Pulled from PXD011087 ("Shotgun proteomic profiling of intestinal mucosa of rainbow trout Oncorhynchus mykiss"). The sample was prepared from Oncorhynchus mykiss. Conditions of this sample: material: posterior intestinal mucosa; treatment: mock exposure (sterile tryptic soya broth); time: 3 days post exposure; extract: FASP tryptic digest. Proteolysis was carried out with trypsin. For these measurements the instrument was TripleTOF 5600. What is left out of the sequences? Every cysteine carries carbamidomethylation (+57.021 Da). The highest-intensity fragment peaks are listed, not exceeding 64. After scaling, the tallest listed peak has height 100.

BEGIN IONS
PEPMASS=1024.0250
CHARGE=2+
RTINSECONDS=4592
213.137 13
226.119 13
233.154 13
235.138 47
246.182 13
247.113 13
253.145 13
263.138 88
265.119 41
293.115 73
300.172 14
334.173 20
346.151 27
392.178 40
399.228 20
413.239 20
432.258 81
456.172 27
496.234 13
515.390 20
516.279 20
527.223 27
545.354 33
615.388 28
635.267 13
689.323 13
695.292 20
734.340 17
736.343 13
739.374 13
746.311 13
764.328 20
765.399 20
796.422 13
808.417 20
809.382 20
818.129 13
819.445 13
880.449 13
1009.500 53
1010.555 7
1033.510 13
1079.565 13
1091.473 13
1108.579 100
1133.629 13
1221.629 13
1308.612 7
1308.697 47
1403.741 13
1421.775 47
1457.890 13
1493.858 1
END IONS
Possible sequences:
  VYEYALSLVEDGYIWVK | confident
Modified residues: none
Calculated mass: 2046.0350 Da
Precursor error: +0.2 ppm
Bond coverage: 11 of 16
From protein: C-type lectin domain-containing protein (GSONMT00064360001, A0A060W1N4)
Position in protein: 95-111
Organism: Oncorhynchus mykiss
Order not shown by the fragments: V1-Y2, Y4-A5, D11-Y13, V16-K17
Assigned peaks: y(2) = 246.182 | b(2) = 263.138 | internal-YE-CO = 265.119 | internal-YE = 293.115 | internal-IW = 300.172 | b(3) = 392.178 | y(3) = 432.258 | y(4) = 545.354 | b(6) = 739.374 | y(14)-H2O 2+ = 819.445 | y(7) = 880.449 | y(8) = 1009.500 | y(9) = 1108.579 | y(10) = 1221.629 | y(11) = 1308.697 | y(12)-H2O = 1403.741 | y(12) = 1421.775